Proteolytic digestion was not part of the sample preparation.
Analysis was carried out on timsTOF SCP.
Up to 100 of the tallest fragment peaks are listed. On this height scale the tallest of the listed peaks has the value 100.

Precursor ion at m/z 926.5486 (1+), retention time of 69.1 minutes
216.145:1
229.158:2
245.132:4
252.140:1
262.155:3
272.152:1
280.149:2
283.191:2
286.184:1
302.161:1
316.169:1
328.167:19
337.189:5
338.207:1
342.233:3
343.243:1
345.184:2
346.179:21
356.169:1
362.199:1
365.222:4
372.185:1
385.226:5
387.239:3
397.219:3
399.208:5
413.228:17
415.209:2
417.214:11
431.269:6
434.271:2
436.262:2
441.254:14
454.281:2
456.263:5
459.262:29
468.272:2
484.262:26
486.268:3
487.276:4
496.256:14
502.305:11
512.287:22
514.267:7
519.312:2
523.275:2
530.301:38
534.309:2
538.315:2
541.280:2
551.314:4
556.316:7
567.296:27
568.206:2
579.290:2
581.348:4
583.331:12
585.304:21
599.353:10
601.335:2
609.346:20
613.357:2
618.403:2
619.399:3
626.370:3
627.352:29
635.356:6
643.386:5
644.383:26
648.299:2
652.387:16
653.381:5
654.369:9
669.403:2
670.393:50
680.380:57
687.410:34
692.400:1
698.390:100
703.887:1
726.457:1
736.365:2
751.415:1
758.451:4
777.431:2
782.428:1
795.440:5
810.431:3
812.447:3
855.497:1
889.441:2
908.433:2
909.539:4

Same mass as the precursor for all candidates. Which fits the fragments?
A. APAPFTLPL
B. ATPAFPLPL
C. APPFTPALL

A, namely APAPFTLPL. Looking at matched b and y ions, we get 10 for A, 6 for B and 5 for C.

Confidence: secure
Assignments: y2 at 229.158, int. APF at 316.169, int. PFT-H2O at 328.167, b4 at 337.189, y3 at 342.233, int. PFT at 346.179, int. APFT at 417.214, a5 at 456.263, int. PFTL at 459.262, b5 at 484.262, int. PAPFT at 514.267, int. PFTLP at 556.316, b6-H2O at 567.296, b6 at 585.304, int. PAPFTL at 627.352, y6-H2O at 669.403, a7 at 670.393, b7-H2O at 680.380, y6 at 687.410, b7 at 698.390, y7 at 758.451, b8-H2O at 777.431, b8 at 795.440, y8 at 855.497